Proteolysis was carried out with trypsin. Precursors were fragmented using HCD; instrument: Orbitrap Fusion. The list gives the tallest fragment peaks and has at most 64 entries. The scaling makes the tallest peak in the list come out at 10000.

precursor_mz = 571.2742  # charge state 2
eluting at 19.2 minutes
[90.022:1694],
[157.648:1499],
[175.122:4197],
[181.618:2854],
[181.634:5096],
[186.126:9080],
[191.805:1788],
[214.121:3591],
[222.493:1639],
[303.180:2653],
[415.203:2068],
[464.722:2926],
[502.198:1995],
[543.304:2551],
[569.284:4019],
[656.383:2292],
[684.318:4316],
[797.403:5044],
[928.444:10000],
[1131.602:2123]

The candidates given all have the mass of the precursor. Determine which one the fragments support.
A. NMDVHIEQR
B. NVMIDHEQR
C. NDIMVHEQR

Candidate B, NVMIDHEQR.

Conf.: 99%
Fragment assignments:
mz,ion
175.122,y1+
303.180,y2+
569.284,y4+
684.318,y5+
797.403,y6+
928.444,y7+
464.722,y7++
214.121,b2+
415.203,y3-NH3+
186.126,a2+